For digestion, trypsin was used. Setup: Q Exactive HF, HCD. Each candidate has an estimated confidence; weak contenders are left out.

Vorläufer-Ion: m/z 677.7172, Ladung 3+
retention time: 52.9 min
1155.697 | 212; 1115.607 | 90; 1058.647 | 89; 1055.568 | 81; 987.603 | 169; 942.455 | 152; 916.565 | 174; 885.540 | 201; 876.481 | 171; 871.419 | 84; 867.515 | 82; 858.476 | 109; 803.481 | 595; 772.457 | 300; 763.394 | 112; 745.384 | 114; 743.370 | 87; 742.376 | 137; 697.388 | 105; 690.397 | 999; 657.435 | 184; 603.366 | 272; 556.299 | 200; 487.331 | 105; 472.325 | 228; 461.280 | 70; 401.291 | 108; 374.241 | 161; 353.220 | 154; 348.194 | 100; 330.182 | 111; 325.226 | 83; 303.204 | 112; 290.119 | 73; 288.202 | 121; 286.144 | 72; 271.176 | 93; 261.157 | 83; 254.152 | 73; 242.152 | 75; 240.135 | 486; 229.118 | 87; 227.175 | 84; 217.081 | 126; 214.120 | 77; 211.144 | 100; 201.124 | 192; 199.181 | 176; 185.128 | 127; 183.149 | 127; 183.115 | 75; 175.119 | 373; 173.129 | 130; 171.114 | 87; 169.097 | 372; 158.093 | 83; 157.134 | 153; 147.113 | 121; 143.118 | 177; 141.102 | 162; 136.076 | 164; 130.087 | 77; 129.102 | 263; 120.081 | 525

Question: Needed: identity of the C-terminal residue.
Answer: K, that is, lysine.

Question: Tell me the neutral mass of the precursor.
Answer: 2030.130 Da, where the mass equals 3 times (m/z − 1.00728).

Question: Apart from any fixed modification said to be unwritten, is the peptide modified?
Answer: No reportable modification.

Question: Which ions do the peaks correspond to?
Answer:
147.113 → y1+
303.204 → y3+
374.241 → y4+
487.331 → y5+
657.435 → y7+
772.457 → y8+
885.540 → y9+
201.124 → b2+
348.194 → b3+
461.280 → b4+
129.102 → y1-H2O+
130.087 → y1-NH3+
867.515 → y9-H2O+
183.115 → b2-H2O+
330.182 → b3-H2O+
173.129 → a2+
242.152 → int IAG
120.081 → Imm-F

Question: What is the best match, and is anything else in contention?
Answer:
#1 LSFLLDEGSAILDGIIAGVK (0.99)
Likely co-fragmented peptide: VGLTFSSAIPAAIISMAILR (3+), giving y1+ 175.119, y2+ 288.202, y3+ 401.291, y4+ 472.325, y5+ 603.366, y6+ 690.397, y7+ 803.481, b9+ 876.481, y8+ 916.565, y9+ 987.603, y10+ 1058.647, b12+ 1115.607, y11+ 1155.697